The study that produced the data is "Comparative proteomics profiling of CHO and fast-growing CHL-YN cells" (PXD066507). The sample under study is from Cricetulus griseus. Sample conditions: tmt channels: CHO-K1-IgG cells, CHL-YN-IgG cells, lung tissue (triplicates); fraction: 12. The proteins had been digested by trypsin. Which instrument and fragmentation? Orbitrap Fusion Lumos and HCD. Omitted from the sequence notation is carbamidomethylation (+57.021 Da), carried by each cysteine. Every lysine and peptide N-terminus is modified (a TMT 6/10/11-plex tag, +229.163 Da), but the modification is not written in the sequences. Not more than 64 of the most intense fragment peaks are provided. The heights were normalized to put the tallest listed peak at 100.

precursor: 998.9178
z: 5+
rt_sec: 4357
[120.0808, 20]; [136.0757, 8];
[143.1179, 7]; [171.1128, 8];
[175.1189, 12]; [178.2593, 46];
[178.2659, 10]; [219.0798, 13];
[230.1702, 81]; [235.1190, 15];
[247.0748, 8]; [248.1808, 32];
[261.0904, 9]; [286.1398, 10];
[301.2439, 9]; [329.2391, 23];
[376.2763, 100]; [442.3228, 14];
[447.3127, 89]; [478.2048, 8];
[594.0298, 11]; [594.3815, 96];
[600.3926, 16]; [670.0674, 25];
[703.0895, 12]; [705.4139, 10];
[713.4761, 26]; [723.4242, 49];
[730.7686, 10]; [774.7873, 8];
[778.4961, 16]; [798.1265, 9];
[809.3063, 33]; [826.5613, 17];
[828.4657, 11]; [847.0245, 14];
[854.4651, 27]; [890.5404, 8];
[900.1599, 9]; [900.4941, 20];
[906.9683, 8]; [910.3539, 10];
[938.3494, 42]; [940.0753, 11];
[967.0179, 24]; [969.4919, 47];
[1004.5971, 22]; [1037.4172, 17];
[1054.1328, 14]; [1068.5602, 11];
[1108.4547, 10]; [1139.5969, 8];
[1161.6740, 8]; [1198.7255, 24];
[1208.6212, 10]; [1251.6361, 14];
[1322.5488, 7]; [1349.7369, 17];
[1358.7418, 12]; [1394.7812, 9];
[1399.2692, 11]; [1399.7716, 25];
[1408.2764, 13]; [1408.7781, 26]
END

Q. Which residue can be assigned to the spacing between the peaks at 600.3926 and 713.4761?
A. Here the gap is 113.0835, a match for leucine or isoleucine (L/I) with its residue mass of 113.0841.

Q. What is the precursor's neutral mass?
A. The neutral mass is 4989.553 Da, from (m/z − 1.00728) × 5.

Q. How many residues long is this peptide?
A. Its length is 39 residues.

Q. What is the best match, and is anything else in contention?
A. VIGTLLGTVDKHSVEVTNCFSVPHNESEDEVAVDMEFAK
Match probability: 0.99

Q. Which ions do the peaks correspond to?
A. 376.2763 = y1, 447.3127 = y2, 594.3815 = y3, 723.4242 = y4, 854.4651 = y5, 969.4919 = y6, 1068.5602 = y7, 1139.5969 = y8, 329.2391 = b1, 442.3228 = b2, 600.3926 = b4, 713.4761 = b5, 826.5613 = b6, 1198.7255 = b10, 778.4961 = b11++, 847.0245 = b12++, 890.5404 = b13++, 594.0298 = b13+++, 940.0753 = b14++, 1004.5971 = b15++, 670.0674 = b15+++, 1054.1328 = b16++, 703.0895 = b16+++, 1161.6740 = b18++, 774.7873 = b18+++, 1358.7418 = b21++, 1408.2764 = b22++, 1208.6212 = b29+++, 1251.6361 = b30+++, 705.4139 = y4-H2O, 1349.7369 = b21-H2O++, 1399.2692 = b22-H2O++, 1399.7716 = b22-NH3++, 301.2439 = a1, 143.1179 = internal IG-CO, 171.1128 = internal IG, 219.0798 = internal DM-CO, 235.1190 = internal PH, 247.0748 = internal DM, 261.0904 = internal ME, 286.1398 = internal AVD, 478.2048 = internal PHNE, 120.0808 = F immonium, 230.1702 = tag ion, 1408.7781 = b22++ iso1

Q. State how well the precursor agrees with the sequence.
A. Theoretical m/z 998.9142; mass error +3.6 ppm.